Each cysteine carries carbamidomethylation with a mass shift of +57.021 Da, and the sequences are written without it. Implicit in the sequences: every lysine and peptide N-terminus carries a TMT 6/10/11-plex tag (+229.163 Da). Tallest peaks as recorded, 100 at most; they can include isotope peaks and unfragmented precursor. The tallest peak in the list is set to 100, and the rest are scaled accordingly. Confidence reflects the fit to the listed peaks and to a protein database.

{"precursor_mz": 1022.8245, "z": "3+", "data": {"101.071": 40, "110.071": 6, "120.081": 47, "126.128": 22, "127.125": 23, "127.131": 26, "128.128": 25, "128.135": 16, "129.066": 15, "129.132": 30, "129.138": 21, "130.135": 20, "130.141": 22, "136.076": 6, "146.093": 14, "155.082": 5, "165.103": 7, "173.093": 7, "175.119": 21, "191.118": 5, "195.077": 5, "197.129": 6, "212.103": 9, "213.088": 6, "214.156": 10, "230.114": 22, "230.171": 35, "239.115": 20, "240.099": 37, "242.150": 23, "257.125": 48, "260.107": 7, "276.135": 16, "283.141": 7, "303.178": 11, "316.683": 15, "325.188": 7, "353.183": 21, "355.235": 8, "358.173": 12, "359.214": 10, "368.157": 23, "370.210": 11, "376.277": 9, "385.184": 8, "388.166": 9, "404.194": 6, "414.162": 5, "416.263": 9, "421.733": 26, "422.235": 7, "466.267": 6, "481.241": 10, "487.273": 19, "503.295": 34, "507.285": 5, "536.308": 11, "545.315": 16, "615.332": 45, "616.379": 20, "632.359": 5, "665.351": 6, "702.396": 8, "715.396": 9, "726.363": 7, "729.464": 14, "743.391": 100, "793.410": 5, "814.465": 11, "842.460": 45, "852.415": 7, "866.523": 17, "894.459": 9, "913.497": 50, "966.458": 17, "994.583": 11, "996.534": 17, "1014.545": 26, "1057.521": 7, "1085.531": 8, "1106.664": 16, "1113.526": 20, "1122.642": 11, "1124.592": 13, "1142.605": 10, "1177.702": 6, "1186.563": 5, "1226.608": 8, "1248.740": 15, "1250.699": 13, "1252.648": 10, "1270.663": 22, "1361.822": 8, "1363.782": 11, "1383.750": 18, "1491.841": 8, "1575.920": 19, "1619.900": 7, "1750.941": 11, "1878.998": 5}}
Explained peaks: 376.28 (y1 +K), 536.31 (y2 +C), 665.35 (y3 +E), 793.41 (y4 +Q), 894.46 (y5 +T), 1057.52 (y6 +Y), 1186.56 (y7 +E), 545.32 (b3 +TVD), 852.42 (b5 +FC), 966.46 (b6 +N), 1113.53 (b7 +F), 1226.61 (b8 +I), 1085.53 (a7), 101.07 (immonium Q), 120.08 (immonium F), 136.08 (immonium Y), 230.17 (whole tag), 126.13 (reporter), 127.13 (reporter), 127.13 (reporter), 128.13 (reporter), 128.14 (reporter), 129.13 (reporter), 129.14 (reporter), 130.14 (reporter), 130.14 (reporter)
Proposed peptide: TVDFCNFIPDNSQLEYTQECK
How sure: highly likely, 90%
Theoretical neutral mass: 3065.4516 Da; Bond coverage: 12 of 20; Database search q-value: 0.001

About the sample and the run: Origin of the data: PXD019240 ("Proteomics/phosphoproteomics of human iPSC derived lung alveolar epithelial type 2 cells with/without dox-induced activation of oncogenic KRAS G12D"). Species sampled: Homo sapiens. Conditions of this sample: strain: iPSC line with NKX2-1 GFP and SFTPC tdTomato reporters; material: iPSC-derived alveolar epithelial type 2 cells; genotype: doxycycline-inducible KRAS G12D in AAVS1; extract: whole proteome; tmt mix: doxycycline vs vehicle. Protease: trypsin. The mass spectrometer used for acquisition was Q Exactive HF-X. The peak lists were processed by MaxQuant, which moves fragments of known charge to their 1+ m/z.